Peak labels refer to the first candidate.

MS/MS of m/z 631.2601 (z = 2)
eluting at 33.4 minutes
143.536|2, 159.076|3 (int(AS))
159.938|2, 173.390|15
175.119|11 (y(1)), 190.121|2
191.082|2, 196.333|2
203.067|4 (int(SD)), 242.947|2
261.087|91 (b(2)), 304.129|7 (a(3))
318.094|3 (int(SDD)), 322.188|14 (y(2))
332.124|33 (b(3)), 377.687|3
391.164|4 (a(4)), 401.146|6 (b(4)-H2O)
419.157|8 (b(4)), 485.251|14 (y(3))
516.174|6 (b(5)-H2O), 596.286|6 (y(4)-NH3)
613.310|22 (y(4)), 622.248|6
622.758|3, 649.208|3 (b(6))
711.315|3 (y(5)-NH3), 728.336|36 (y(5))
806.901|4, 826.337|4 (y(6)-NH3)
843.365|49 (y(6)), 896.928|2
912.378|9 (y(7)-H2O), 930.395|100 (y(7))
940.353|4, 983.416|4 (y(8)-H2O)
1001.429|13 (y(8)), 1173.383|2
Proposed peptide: YN[-17.0265]ASDDQYFR (0.70)

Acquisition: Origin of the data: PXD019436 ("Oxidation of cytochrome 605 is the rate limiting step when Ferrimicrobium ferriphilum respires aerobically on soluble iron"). Taxonomy: Ferrimicrobium acidiphilum DSM 19497. Experimental condition: run type: fraction series; strain: DSM 19497; material: cells; fraction: basic reverse phase fraction 04. The proteins underwent trypsin digestion. The fragmentation method was HCD, and the measurements were made on Orbitrap Fusion.